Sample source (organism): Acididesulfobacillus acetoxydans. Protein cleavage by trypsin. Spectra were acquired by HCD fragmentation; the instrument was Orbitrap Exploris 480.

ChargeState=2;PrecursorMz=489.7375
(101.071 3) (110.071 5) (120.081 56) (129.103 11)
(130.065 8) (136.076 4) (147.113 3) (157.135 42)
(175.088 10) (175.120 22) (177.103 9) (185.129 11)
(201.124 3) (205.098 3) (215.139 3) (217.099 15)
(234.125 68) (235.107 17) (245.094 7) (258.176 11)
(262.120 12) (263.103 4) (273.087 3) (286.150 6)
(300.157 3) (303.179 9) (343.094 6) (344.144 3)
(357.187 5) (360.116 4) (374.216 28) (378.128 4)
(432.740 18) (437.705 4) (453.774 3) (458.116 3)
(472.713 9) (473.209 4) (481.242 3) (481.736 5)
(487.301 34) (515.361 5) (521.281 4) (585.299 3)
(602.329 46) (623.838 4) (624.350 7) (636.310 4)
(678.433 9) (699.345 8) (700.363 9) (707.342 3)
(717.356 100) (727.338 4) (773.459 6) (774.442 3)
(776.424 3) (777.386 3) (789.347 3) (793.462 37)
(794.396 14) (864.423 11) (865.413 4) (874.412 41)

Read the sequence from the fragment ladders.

In neutral form, the 2+ precursor at m/z 489.7375 has a mass of 977.460 Da.

y ions, from the C-terminus, starting at water plus a proton (19.018):
y1 175.120: +156.102 = R
y2 303.179: +128.059 = Q
y3 374.216: +71.037 = A
y4 487.301: +113.085 = L/I
y5 602.329: +115.028 = D
y6 717.356: +115.027 = D
y7 864.423: +147.067 = F
Going from the last y ion to the whole peptide (MH+): 114.04 = N

The spectrum is assigned to NFDDLAQR, calculated mass 977.457 Da. The steps do not tell L from I, so the letters chosen there are not shown by the ladders.

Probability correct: 0.99
Peaks accounted for: {"101.07": "imm. Q", "120.08": "imm. F", "157.14": "internal LA-CO", "175.12": "y1", "185.13": "internal LA", "234.13": "a2", "235.11": "internal FD-CO", "245.09": "b2-NH3", "262.12": "b2", "263.10": "internal FD", "286.15": "y2-NH3", "300.16": "internal DLA", "303.18": "y2", "344.14": "internal DDL", "357.19": "y3-NH3", "374.22": "y3", "487.30": "y4", "585.30": "y5-NH3", "602.33": "y5", "699.35": "y6-H2O", "717.36": "y6", "864.42": "y7"}